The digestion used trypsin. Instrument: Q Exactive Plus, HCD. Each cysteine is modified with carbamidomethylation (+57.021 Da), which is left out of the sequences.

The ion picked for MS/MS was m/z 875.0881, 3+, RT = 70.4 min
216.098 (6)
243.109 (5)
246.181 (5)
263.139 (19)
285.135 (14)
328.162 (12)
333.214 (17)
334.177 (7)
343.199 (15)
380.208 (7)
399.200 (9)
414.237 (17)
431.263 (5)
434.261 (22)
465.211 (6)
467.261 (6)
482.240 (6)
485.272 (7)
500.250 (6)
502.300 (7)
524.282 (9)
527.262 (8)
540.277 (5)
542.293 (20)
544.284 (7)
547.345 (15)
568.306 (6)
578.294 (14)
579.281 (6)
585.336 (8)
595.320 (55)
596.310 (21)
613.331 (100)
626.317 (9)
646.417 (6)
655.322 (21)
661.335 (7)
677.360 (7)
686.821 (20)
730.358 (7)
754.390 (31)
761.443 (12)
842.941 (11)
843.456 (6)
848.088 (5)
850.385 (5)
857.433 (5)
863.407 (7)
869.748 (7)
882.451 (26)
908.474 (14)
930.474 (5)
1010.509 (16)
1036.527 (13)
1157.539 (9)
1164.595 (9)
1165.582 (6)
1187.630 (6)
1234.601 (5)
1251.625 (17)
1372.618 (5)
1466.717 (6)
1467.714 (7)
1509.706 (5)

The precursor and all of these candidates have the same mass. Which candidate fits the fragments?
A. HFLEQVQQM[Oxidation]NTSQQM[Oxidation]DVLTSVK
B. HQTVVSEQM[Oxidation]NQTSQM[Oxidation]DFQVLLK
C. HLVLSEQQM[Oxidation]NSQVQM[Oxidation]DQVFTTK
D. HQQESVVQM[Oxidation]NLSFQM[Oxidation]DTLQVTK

Option A: HFLEQVQQM[Oxidation]NTSQQM[Oxidation]DVLTSVK. Ion types: b and y; matched: 23 for A, 0 for B, 0 for C and 1 for D.

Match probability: 99%
Labelled peaks:
NT internal 216.098
y2 246.181
b2 285.135
b5++ 328.162
y3 333.214
b3-H2O 380.208
y4 434.261
b4 527.262
y5 547.345
b9++ 579.281
y11++ 626.317
y6 646.417
b5 655.322
b11++ 686.821
b6 754.390
y7 761.443
b7 882.451
y8 908.474
b8 1010.509
y9 1036.527
b9 1157.539
y10 1164.595
y11-CH4SO 1187.630
y11-NH3 1234.601
y11 1251.625
b11 1372.618
y13 1466.717
y13 isotope 1467.714